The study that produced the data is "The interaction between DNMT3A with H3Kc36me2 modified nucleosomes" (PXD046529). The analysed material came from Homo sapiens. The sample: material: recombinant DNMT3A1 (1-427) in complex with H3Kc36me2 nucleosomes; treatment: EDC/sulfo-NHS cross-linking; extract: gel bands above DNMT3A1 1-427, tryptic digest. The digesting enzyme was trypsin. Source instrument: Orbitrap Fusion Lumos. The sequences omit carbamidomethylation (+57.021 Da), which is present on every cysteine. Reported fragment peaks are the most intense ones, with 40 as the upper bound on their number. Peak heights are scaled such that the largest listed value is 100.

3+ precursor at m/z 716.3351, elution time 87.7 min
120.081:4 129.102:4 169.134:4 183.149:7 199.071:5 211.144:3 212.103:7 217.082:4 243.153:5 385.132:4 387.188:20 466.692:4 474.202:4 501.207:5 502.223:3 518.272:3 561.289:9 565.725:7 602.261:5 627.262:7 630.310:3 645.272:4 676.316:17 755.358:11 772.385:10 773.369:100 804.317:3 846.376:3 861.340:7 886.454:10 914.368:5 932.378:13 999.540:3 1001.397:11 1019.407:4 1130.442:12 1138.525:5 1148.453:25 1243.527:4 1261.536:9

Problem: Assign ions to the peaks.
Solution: y5 = 561.289, y6 = 676.316, y7 = 773.369, y7²⁺ = 387.188, y8 = 886.454, y9 = 999.540, b5 = 474.202, b6 = 602.261, b8 = 804.317, b9 = 861.340, b10 = 932.378, b11 = 1019.407, b12 = 1148.453, b13 = 1261.536, y1-H2O = 129.102, y7-H2O = 755.358, b10-H2O = 914.368, b11-H2O = 1001.397, b12-H2O = 1130.442, b13-H2O = 1243.527, int LP-CO = 183.149, int SE-H2O = 199.071, int LP = 211.144, int SE = 217.082, int PN(deam)GDLE = 627.262

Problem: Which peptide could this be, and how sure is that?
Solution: SPSMAQDSGASELLPN(deam)GDLEK [0.98]